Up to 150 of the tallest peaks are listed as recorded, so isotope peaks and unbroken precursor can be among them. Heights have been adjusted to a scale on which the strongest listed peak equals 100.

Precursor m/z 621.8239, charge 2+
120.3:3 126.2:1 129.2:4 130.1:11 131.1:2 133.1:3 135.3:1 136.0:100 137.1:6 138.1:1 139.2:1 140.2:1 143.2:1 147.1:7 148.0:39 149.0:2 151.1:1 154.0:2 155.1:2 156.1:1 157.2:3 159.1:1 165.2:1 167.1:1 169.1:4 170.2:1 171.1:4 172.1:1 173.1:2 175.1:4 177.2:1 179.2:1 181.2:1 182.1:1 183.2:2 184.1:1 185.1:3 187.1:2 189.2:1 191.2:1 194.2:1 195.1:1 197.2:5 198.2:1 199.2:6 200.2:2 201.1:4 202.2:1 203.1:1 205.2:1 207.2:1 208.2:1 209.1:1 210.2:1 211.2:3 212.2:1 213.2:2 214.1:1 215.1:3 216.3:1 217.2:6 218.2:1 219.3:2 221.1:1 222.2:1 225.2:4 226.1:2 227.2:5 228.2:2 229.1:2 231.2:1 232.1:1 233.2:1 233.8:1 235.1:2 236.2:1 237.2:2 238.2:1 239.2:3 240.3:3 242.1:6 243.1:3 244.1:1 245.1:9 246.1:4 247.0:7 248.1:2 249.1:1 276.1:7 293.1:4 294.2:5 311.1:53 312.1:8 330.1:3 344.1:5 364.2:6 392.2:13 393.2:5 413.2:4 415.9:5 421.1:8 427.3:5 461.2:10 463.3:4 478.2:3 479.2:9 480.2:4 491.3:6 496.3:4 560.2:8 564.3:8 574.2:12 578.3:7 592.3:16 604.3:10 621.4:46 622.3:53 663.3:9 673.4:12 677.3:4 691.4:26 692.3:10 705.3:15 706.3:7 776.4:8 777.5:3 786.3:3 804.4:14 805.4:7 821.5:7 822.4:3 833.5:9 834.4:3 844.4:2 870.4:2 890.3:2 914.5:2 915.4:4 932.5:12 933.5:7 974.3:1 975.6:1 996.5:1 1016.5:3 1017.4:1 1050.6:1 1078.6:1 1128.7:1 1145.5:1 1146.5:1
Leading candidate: VPFFSLLQYE (near certain)
Modifications: none
Elemental formula: C62H87N11O16
Precursor error: +0.0 ppm
From protein: Adenine phosphoribosyltransferase (APRT, P07741)
Organism: Homo sapiens
Precursor neutral mass: 1241.633 Da
Specificity: one end was not made by the enzyme
Labelled peaks:
- 136.0: Imm-Y
- 311.1: y2
- 148.0: y1
- 691.4: b6
- 804.4: b7
- 932.5: b8
- 673.4: b6-H2O
- 692.3: b6 isotope
- 663.3: a6
- 560.2: b5-H2O
- 421.1: y3-H2O
- 578.3: b5
- 933.5: b8 isotope
- 805.4: b7 isotope
- 491.3: b4
- 344.1: b3
- 463.3: a4
- 293.1: y2-H2O
- 915.4: b8-NH3
- 169.1: a2

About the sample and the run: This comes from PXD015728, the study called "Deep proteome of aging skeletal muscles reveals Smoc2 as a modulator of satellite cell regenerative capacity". Source species: Homo sapiens. Protease used: trypsin. Acquired on Orbitrap Fusion Lumos. Fragment tolerance: 0.5 m/z.